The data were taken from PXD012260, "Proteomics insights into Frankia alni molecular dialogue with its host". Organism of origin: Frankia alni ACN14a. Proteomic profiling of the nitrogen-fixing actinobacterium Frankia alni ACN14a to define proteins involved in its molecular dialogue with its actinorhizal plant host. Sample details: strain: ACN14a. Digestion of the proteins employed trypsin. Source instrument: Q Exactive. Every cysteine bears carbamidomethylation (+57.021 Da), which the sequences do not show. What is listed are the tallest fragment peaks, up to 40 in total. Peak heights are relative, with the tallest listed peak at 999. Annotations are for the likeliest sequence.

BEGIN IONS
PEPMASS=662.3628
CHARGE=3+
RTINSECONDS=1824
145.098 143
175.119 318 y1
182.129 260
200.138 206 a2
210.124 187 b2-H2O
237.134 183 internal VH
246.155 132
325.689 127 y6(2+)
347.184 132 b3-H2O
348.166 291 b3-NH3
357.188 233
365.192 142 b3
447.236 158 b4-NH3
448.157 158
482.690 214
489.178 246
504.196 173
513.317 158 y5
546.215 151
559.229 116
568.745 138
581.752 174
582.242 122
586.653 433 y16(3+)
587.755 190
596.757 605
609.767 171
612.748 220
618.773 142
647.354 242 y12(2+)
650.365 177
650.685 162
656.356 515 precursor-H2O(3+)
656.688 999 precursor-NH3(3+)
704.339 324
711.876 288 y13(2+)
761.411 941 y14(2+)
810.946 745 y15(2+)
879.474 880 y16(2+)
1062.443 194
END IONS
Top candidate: QVHVVESTRDALHAVAPR (90%)
Formula: C85H141N29O26; Calculated monoisotopic mass: 1984.0603 Da; Share of listed intensity explained: 61%; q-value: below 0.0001; Species: Frankia alni; Precursor neutral mass: 1984.067 Da; Order not fixed by the main ion series: Q1-V2, S7-L12, A14-P17